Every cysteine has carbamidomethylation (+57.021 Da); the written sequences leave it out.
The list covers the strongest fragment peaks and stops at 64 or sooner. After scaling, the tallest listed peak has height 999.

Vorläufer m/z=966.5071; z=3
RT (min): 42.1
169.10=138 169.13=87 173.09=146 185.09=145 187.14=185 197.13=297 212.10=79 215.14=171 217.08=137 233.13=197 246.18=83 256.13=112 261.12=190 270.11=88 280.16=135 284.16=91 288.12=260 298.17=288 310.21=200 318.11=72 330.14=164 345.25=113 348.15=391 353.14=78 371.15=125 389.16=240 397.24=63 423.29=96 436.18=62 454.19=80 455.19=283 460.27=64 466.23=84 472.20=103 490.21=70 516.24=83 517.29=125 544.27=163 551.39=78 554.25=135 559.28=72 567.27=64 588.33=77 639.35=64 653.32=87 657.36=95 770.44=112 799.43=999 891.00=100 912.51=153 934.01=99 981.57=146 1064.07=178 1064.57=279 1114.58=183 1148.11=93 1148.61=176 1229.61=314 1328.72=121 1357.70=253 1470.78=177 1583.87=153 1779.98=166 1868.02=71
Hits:
1) ITTADTPAPYSPVLLKDW[Oxidation]LPNAGDVVK - 90%
Mods: oxidation on W18; Theoretical neutral mass: 2896.5222 Da; Intensity explained: 83%; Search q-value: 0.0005; Source protein: Transketolase, central region (Fjoh_1475, A5FJW2); Position in protein: 291-317; Precursor neutral mass: 2896.499 Da
Peak assignments:
  799.43 y8
  348.15 int PYS
  1229.61 y11
  197.13 b2-H2O
  298.17 b3-H2O
  455.19 int PNAGD
  1064.57 y19++ iso1
  288.12 int TAD
  1357.70 y12
  389.16 int TTAD
  310.21 int PVL
  233.13 int PY-CO
  261.12 int PY
  187.14 a2
  1114.58 y10
  1064.07 y19++
  1470.78 y13
  1148.61 y21++ iso1
  215.14 b2
  1779.98 y16
  330.14 int PYS-H2O
  544.27 int PYSPV
  912.51 y9
  1583.87 y14
  173.09 int TA
  185.09 int SP
  169.10 int PA
  217.08 int DT
  554.25 int PNAGDV
  517.29 y5
  345.25 y3
  934.01 y17++
  423.29 int PVLL
  657.36 int PYSPVL
  1148.11 y21++
  284.16 int SPV
  270.11 int TAD-H2O
  246.18 y2
  516.24 int PAPYS
  212.10 int PN
  551.39 int PVLLK
  588.33 y6
  318.11 int DW[Oxidation]
  559.28 int LKDW[Oxidation]
  460.27 y4
  397.24 int SPVL

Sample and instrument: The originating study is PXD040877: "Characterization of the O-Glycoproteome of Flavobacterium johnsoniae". Sample source (organism): Flavobacterium johnsoniae UW101. Conditions of this sample: strain: UW101; material: soluble fraction; extract: SDS-PAGE gel bands, trypsin digest. The proteins underwent trypsin digestion. The mass spectrometer was Orbitrap Fusion Lumos.